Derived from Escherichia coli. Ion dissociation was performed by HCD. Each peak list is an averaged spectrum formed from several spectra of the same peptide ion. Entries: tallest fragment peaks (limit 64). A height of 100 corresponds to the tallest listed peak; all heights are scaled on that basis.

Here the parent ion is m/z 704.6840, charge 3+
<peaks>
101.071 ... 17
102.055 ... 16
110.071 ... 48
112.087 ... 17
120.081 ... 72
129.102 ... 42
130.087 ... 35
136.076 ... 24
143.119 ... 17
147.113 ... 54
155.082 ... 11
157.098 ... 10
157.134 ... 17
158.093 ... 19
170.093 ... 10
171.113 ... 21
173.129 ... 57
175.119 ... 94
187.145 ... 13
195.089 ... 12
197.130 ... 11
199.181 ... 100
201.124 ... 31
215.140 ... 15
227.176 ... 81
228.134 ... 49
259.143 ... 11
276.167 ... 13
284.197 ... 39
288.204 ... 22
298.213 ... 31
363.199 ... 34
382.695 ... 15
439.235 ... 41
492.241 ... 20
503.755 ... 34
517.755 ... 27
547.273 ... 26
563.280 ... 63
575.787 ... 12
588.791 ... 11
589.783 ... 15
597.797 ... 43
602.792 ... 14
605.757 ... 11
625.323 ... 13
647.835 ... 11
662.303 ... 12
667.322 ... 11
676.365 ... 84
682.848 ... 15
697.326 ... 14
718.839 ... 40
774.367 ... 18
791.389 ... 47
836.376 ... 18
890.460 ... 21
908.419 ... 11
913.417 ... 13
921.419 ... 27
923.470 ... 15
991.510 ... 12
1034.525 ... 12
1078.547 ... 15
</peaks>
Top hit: LLAVGHYLESTVDIAESTR plus a potassium ion in place of a proton (+37.956 Da), site not determined, firm, 99%
Fragment ions:
| m/z | ion |
|---|---|
| 102.055 | E immonium |
| 110.071 | H immonium |
| 112.087 | R-NH3 immonium |
| 129.102 | internal VG-CO |
| 136.076 | Y immonium |
| 143.119 | internal AV-CO |
| 157.098 | internal VG |
| 158.093 | y1-NH3 |
| 171.113 | internal AV |
| 173.129 | internal TV-CO |
| 175.119 | y1 |
| 195.089 | internal GH |
| 199.181 | a2 |
| 201.124 | internal TV |
| 227.176 | b2 |
| 228.134 | internal AVG |
| 259.143 | y2-NH3 |
| 276.167 | y2 |
| 284.197 | internal LAV |
| 298.213 | b3 |
| 363.199 | y3 |
| 492.241 | y4 |
| 517.755 | b9²⁺ |
| 563.280 | y5 |
| 602.792 | b11-H2O²⁺ |
| 676.365 | y6 |
| 718.839 | b13²⁺ |
| 774.367 | y7-NH3 |
| 791.389 | y7 |
| 890.460 | y8 |
| 991.510 | y9 |
| 1078.547 | y10 |